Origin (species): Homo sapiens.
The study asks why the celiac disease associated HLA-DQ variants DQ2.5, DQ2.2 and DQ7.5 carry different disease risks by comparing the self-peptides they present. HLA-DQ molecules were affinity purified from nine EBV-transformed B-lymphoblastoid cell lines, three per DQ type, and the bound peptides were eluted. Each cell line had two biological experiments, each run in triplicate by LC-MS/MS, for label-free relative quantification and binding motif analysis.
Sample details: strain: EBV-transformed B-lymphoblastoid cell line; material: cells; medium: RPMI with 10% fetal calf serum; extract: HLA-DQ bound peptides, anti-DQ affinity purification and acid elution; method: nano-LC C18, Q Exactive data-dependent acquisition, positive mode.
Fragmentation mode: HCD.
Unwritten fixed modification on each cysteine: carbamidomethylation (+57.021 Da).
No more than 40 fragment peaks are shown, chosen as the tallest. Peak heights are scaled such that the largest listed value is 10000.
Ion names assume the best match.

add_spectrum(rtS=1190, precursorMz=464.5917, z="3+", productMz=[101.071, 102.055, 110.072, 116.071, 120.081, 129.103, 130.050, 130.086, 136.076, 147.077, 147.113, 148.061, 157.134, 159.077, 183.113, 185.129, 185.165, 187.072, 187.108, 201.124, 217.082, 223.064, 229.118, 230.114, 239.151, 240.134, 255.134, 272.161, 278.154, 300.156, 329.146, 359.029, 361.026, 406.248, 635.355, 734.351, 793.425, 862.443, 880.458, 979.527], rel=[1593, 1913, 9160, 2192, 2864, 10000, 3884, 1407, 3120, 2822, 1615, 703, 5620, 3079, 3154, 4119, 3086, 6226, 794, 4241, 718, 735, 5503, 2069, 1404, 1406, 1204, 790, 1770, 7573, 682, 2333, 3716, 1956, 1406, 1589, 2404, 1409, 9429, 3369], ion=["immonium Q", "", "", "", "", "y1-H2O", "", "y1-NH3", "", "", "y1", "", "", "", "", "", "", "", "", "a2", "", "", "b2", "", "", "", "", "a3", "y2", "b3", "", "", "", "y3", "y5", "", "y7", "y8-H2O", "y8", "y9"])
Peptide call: IDALVSGTTQKMK (confidence 99%)
Modifications: none | Theoretical neutral mass: 1390.7490 Da | Mass error: +3.1 ppm | Intensity explained: 44% | Backbone bonds with an ion: 9 of 12 | Protein: Protein tweety homolog 2 (TTYH2, Q9BSA4) | Position in protein: 135-147 | Species: Homo sapiens | Observed mass: 1390.753 Da | Order taken from the database: I1-D2, G7-T8, T9-Q10